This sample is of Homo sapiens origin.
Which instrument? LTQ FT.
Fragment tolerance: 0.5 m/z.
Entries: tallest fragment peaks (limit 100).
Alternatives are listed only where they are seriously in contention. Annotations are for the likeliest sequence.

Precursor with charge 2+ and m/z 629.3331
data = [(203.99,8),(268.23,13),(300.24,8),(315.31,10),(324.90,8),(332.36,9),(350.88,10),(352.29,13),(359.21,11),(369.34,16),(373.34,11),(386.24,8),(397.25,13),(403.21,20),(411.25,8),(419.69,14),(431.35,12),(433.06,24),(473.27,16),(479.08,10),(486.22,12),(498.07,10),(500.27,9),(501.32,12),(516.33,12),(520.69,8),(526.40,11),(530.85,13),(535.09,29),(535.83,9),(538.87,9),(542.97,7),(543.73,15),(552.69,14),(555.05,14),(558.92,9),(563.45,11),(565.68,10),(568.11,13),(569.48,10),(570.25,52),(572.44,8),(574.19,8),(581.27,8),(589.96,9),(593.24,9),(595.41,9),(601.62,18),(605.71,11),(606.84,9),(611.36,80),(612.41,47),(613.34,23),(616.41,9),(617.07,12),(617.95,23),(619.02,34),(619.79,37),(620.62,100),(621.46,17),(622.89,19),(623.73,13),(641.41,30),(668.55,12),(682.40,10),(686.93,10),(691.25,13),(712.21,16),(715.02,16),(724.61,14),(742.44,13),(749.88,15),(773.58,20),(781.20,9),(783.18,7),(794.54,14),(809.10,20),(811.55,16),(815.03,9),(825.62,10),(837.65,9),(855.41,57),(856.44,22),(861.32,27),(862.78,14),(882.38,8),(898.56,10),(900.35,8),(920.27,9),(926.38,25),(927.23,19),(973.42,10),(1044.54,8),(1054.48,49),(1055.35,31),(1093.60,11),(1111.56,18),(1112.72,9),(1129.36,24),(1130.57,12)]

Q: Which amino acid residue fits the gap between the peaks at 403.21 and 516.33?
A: Between the peaks lies a gap of 113.12, matching leucine or isoleucine (L/I), for which the residue mass is 113.08.

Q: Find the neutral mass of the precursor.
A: The m/z less the proton mass (1.00728), all multiplied by 2, is 1256.652 Da.

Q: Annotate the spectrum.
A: 203.99 y(2) +GK | 403.21 y(4) +AQ | 516.33 y(5) +I | 431.35 y(8)++ +PFT | 268.23 b(2) +[-17.0265]-QR | 397.25 b(3) +E | 855.41 b(7) | 926.38 b(8) +A | 1054.48 b(9) +Q | 1111.56 b(10) +G | 386.24 y(4)-NH3 | 300.24 y(6)-H2O++ | 620.62 precursor-H2O++ | 856.44 b(7) isotope | 927.23 b(8) isotope | 1055.35 b(9) isotope | 1112.72 b(10) isotope

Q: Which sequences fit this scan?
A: {"[-17.0265]-QREPFTIAQGK": "very high"}

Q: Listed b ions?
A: b2, b3, b7, b8, b9 and b10.

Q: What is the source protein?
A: Protein DEK (DEK, P35659), residues 74 to 84.